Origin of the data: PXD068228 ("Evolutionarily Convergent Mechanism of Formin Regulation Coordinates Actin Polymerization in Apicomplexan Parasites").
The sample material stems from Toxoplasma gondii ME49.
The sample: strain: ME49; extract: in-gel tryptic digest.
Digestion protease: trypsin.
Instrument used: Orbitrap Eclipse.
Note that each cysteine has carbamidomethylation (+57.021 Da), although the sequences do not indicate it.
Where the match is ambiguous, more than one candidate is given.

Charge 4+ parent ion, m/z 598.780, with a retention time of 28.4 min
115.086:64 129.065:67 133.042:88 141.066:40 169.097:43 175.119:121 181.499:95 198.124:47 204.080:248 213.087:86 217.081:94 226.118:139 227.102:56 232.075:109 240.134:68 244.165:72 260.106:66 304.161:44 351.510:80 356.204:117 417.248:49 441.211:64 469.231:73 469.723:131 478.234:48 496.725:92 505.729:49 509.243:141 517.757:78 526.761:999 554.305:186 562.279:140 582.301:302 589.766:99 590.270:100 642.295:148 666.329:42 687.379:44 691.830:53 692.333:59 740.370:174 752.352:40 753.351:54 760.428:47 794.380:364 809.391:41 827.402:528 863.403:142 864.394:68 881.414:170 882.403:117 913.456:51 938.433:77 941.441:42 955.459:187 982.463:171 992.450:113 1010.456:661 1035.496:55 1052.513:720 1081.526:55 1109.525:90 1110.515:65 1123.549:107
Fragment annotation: 175.119 (y1 +R) | 304.161 (y2 +E) | 417.248 (y3 +L) | 554.305 (y4 +H) | 740.370 (y6 +GE) | 827.402 (y7 +S) | 955.459 (y8 +Q) | 478.234 (y8^2) | 1052.513 (y9 +P) | 526.761 (y9^2) | 351.510 (y9^3) | 1123.549 (y10 +A) | 562.279 (y10^2) | 642.295 (y11^2 +C) | 691.830 (y12^2 +V) | 129.065 (b2 +GA) | 356.204 (b4 +AR) | 582.301 (b6 +PE) | 794.380 (b8 +PD) | 881.414 (b9 +S) | 441.211 (b9^2) | 1010.456 (b10 +E) | 505.729 (b10^2) | 1109.525 (b11 +V) | 809.391 (y7-H2O) | 938.433 (y8-NH3) | 469.231 (y8-H2O^2) | 469.723 (y8-NH3^2) | 1035.496 (y9-NH3) | 517.757 (y9-H2O^2) | 863.403 (b9-H2O) | 864.394 (b9-NH3) | 992.450 (b10-H2O) | 496.725 (b10-H2O^2) | 982.463 (a10) | 1081.526 (a11) | 169.097 (AP internal) | 198.124 (PQ-CO internal) | 204.080 (CA-CO internal) | 213.087 (PD internal) | 217.081 (SE internal) | 226.118 (PQ internal) | 227.102 (PE internal) | 232.075 (CA internal) | 260.106 (VC internal) | 133.042 (imm C(cam)) | 692.333 (y12^2 isotope)
Potential peptides:
1. GAARPEPDSEVCAPQSGEHLER: secure, 99%
PTMs: only the fixed ones
Elemental formula: C97H154N32O37S
Monoisotopic mass: 2391.0873 Da
Cleavages seen: 16 of 21
Species: Toxoplasma gondii
Order not shown by the fragments: G1-A2, A3-R4, P5-E6, P7-D8, G17-E18